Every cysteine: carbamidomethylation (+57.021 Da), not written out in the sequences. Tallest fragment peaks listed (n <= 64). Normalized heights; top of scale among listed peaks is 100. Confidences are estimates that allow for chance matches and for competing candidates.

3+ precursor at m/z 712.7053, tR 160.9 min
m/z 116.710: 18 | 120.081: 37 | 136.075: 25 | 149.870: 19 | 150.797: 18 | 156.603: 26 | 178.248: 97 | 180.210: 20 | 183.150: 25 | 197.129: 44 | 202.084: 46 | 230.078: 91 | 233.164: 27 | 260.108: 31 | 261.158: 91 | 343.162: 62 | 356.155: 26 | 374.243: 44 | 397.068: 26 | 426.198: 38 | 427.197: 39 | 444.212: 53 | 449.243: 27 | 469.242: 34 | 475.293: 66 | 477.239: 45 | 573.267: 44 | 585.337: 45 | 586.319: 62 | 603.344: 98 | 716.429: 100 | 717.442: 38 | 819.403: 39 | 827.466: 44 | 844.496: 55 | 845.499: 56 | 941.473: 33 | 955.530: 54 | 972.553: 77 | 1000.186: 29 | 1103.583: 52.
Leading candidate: NDLTFLDLTMQQIQTLNK
Confidence in the match: 99%
Other candidates: -
Mods: none; Formula: C93H154N24O31S; Theoretical neutral mass: 2135.0933 Da; Error: +0.4 ppm; Matched intensity: 70%; Backbone bonds with an ion: 12 of 17; Species: Caenorhabditis elegans; Order not fixed by the main ion series: N1-D2, F5-D7, L8-T9, N17-K18
What each peak is: 261.158 y2 +NK, 374.243 y3 +L, 475.293 y4 +T, 603.344 y5 +Q, 716.429 y6 +I, 844.496 y7 +Q, 972.553 y8 +Q, 1103.583 y9 +M, 230.078 b2 +ND, 343.162 b3 +L, 444.212 b4 +T, 819.403 b7 +FLD, 585.337 y5-H2O, 586.319 y5-NH3, 827.466 y7-NH3, 955.530 y8-NH3, 426.198 b4-H2O, 573.267 b5-H2O, 202.084 a2, 260.108 int MQ, 477.239 int DLTF, 120.081 imm. F, 845.499 y7 isotope

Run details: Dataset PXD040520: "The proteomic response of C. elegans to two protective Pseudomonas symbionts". Sampled organism(s): Caenorhabditis elegans. Recorded for this sample: material: whole body; genotype: wild type; treatment: Escherichia coli OP50 (control); time: 12 h post L4 (young adult); medium: peptone-free medium plates. Protease used: trypsin. The instrument in this experiment was Orbitrap Fusion Lumos; ions were fragmented by HCD.